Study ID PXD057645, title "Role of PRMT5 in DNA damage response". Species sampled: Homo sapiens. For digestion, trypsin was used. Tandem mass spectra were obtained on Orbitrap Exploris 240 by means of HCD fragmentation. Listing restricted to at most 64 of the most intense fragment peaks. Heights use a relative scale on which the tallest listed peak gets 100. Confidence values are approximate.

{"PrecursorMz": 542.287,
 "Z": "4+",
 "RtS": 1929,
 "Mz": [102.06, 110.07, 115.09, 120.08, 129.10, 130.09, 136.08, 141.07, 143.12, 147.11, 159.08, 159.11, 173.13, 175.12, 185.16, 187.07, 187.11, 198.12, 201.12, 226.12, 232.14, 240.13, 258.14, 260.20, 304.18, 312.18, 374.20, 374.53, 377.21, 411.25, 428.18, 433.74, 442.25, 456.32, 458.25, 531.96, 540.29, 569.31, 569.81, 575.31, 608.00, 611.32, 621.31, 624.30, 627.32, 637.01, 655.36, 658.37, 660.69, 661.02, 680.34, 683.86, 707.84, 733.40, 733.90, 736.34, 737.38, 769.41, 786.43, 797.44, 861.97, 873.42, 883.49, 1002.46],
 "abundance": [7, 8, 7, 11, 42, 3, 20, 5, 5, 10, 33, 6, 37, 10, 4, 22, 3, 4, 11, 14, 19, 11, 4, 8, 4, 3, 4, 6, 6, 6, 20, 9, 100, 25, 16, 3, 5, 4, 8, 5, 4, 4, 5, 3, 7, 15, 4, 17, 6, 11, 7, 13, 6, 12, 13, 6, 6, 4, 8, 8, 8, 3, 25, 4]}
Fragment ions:
* 175.12 = y1 +R
* 232.14 = y2 +G
* 377.21 = y6++
* 569.81 = y9++ +QKE
* 627.32 = y10++ +D
* 683.86 = y11++ +L
* 733.40 = y12++ +V
* 797.44 = y13++ +K
* 531.96 = y13+++
* 861.97 = y14++ +E
* 608.00 = y15+++ +V
* 637.01 = y16+++ +S
* 660.69 = y17+++ +A
* 187.07 = b2 +DA
* 159.08 = a2
* 240.13 = internal ASV-H2O
* 258.14 = internal ASV
* 102.06 = immonium E
* 110.07 = immonium H
* 661.02 = y17+++ iso1
* 733.90 = y12++ iso1
Candidates, best first:
1. DAASVEKVLDQKEHRLDGR - 99%
Formula: C90H152N30O32; Intensity explained: 31%; Protein match: Heterogeneous nuclear ribonucleoprotein A/B (HNRNPAB, Q99729); Protein positions: 119-137; Protein's organism: Homo sapiens; Residues the ladder does not order: D1-A2, Q11-E13, H14-D17